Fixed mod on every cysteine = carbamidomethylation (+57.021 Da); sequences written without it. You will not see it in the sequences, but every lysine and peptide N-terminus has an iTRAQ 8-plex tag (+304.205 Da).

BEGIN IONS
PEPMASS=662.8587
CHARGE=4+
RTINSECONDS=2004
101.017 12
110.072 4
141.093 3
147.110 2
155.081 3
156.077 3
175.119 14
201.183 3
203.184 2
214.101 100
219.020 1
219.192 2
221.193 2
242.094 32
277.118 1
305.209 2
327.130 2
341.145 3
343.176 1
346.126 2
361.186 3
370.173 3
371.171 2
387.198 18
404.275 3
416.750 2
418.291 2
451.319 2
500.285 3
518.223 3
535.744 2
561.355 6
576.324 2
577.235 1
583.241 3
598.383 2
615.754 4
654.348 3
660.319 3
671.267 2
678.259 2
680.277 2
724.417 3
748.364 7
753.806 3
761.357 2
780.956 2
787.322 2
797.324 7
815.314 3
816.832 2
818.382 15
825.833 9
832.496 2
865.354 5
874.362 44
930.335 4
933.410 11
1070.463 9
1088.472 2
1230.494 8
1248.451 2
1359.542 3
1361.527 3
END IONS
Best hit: AAEIKPDNLPQDPSPEYR (0.55)
Fragment annotation:
| m/z | ion |
|---|---|
| 175.119 | y1 |
| 748.364 | y6 |
| 576.324 | b3 |
| 561.355 | b5++ |
| 724.417 | b8++ |
| 780.956 | b9++ |
| 535.744 | y9-H2O++ |
| 305.209 | tag ion |

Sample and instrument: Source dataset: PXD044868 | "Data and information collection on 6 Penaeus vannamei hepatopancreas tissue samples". Source organism: Penaeus vannamei. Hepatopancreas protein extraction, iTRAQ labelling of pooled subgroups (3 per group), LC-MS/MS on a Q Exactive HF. Proteins were subjected to digestion with trypsin. The mass spectrometer used for acquisition was Q Exactive HF.